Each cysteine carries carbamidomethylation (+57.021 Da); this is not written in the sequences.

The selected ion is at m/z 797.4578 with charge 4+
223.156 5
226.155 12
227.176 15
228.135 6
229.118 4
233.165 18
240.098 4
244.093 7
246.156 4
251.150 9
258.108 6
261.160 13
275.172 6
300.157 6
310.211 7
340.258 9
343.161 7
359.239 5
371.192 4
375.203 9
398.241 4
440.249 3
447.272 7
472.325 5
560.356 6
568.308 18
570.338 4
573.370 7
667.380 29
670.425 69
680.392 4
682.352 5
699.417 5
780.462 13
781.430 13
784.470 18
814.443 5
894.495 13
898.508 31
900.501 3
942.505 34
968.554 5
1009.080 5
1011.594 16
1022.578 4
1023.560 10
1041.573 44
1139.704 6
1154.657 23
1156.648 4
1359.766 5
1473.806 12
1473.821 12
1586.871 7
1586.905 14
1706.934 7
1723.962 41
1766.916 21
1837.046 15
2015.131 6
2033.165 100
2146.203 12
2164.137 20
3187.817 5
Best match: FLNPKVDGAVLPVLHLNGYKINNPTLLAR
Probability: 99%
Could also be: nothing close
Formula: C148H240N40O38; Calculated monoisotopic mass: 3185.8077 Da; Error: -1.8 ppm; Matched intensity: 78%; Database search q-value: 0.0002; Protein match: Phosphoketolase (BJF96_g5862, A0A2J8DGH6); Organism: Verticillium dahliae; Neutral mass: 3185.802 Da
Peaks accounted for:
- y2, 246.156
- y3, 359.239
- y4, 472.325
- y5, 573.370
- y6, 670.425
- y7, 784.470
- y8, 898.508
- y9, 1011.594
- y10, 1139.704
- y12, 1359.766
- y12^2+, 680.392
- y13, 1473.821
- y14, 1586.905
- y15, 1723.962
- y16, 1837.046
- y17^2+, 968.554
- y18, 2033.165
- b2, 261.160
- b3, 375.203
- b6, 699.417
- b7, 814.443
- b9, 942.505
- b10, 1041.573
- b11, 1154.657
- y15-NH3, 1706.934
- y18-H2O, 2015.131
- b10-H2O, 1023.560
- b13-NH3^2+, 667.380
- a2, 233.165
- LH-CO internal, 223.156
- PK internal, 226.155
- LL internal, 227.176
- LN internal, 228.135
- DGA internal, 244.093
- LH internal, 251.150
- VLP internal, 310.211
- VDGA internal, 343.161
- PKVD internal, 440.249
- PVLH internal, 447.272
- PVLHL internal, 560.356
- PKVDGA internal, 568.308

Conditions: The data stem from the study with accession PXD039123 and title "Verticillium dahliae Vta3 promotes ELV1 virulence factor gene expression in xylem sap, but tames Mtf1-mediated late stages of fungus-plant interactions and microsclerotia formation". Organism(s): Verticillium dahliae JR2. Experimental condition: strain: JR2; material: mycelium; medium: potato dextrose medium; time: 5 days growth; extract: GFP-Trap pull-down eluate. The proteins were cleaved with trypsin. Tandem mass spectra were obtained on Q Exactive HF. Fragment m/z values are singly charged equivalents where a charge could be assigned, and as recorded otherwise.